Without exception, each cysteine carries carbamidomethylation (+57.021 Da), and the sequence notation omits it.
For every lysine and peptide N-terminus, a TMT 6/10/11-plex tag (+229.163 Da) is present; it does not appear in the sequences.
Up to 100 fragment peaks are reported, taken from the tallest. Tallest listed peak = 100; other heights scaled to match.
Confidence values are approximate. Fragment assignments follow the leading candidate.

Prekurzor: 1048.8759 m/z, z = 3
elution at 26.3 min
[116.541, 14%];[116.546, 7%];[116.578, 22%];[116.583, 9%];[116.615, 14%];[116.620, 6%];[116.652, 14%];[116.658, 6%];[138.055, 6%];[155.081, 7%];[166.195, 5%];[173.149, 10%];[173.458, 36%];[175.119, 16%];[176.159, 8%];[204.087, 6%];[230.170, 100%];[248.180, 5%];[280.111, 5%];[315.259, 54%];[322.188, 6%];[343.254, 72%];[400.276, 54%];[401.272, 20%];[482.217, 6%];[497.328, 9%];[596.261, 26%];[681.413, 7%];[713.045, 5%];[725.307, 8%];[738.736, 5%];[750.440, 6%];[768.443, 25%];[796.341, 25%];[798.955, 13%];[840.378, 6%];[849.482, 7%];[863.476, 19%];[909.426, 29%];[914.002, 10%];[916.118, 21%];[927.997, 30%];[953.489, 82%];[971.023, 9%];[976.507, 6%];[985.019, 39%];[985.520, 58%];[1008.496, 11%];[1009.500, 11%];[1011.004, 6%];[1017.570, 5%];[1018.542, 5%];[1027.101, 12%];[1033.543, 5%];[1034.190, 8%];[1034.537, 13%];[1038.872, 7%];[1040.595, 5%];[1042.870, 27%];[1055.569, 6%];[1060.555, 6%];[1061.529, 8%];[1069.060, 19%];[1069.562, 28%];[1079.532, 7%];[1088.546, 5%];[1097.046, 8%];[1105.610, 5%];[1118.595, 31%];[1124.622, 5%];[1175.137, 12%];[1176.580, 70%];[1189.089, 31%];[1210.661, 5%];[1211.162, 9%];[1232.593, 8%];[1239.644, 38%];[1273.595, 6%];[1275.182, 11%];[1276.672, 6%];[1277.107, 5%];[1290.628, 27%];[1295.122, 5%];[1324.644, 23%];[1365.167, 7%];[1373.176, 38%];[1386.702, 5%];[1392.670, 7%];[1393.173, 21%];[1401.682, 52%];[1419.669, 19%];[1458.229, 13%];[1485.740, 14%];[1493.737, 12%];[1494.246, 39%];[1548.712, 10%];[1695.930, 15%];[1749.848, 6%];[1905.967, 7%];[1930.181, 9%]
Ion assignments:
ion	m/z
y1	175.119
y2	322.188
y3	482.217
y4	596.261
y5	725.307
y6	796.341
y7	909.426
y8	1008.496
y9	1079.532
y10	1176.580
y11	1290.628
y12	1419.669
y13	1548.712
y14	1905.967
y14^2	953.489
y15^2	1011.004
y16^2	1061.529
y17^2	1097.046
y19^2	1189.089
y20^2	1232.593
y22^2	1324.644
y23^2	1373.176
y24^2	1401.682
b1	343.254
b2	400.276
b3	497.328
b5	681.413
b6	768.443
b10	1124.622
b11	1239.644
b12^2	798.955
b13^2	863.476
b14^2	927.997
b15^2	985.019
b16^2	1033.543
b17^2	1069.060
b18^2	1118.595
b19^2	1175.137
b20^2	1210.661
b21^2	1275.182
b24^2	1485.740
y11-NH3	1273.595
y24-H2O^2	1392.670
y24-NH3^2	1393.173
b6-H2O	750.440
b15-NH3^2	976.507
b17-NH3^2	1060.555
a1	315.259
precursor-H2O^3	1042.870
GP internal	155.081
cleaved tag	230.170
b15^2 13C	985.520
y8 13C	1009.500
b17^2 13C	1069.562
b20^2 13C	1211.162
Sequence: IGPPSSPSATDKEENPAVLAENCFR
Match probability: 0.99
Alternatives: none
PTMs: only the fixed ones; Chemical formula: C130[13C]8H220N34[15N]2O45S; Calculated monoisotopic mass: 3143.5963 Da; Error: +3.0 ppm; Bonds covered: 22 of 24; Protein: Protein EFR3 homolog A (EFR3A, Q14156); Protein positions: 215-239; Organism: Homo sapiens; Observed mass: 3143.606 Da

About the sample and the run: The sample is from Homo sapiens. Recorded for this sample: material: sperm from semen; clinical group: normal. The protease here was trypsin. Acquired on Orbitrap Fusion with HCD.